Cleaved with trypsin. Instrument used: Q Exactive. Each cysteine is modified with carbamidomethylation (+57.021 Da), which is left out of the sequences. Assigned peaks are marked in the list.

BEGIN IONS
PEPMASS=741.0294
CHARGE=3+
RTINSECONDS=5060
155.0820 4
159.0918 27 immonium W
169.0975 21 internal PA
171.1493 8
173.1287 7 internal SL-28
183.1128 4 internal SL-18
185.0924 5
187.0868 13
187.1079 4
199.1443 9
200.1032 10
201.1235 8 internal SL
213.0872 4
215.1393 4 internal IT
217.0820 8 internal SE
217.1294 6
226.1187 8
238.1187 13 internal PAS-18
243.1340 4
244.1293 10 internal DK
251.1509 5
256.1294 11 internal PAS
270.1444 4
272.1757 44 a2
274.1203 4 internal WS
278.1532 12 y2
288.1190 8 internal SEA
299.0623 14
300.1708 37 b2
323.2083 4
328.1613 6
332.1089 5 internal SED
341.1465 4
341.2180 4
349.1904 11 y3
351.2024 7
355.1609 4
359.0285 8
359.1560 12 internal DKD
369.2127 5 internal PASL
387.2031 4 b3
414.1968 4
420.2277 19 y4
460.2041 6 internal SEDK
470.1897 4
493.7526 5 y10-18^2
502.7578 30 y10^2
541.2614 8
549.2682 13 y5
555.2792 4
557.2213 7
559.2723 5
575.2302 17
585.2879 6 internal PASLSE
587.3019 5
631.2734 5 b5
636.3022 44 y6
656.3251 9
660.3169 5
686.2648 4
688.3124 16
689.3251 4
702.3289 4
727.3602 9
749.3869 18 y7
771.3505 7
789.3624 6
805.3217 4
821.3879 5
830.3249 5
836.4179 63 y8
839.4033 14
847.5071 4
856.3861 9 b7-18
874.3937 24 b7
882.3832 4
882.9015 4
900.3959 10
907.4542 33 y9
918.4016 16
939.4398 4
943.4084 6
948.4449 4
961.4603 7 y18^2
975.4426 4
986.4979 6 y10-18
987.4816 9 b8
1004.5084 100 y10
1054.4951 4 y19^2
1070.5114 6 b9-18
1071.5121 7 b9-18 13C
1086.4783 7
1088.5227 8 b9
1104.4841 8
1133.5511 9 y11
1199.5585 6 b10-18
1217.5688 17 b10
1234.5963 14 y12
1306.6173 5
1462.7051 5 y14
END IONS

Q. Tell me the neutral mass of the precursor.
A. By the relation M = (m/z − 1.00728) × 3, M is 2220.066 Da.

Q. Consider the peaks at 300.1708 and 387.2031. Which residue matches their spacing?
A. Spacing 87.0323 -> serine (S), residue mass 87.0320.

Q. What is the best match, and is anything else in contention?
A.
1. IWSEDKDITEPASLSEAAMK, probability 99%

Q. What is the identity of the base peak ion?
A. The m/z 1004.5084 peak is y10, meaning the last 10 residues (PASLSEAAMK), charge 1+.

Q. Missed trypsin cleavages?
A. 1, on the C-terminal side of K6.

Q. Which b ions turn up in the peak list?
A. b2, b3, b5, b7, b8, b9 and b10.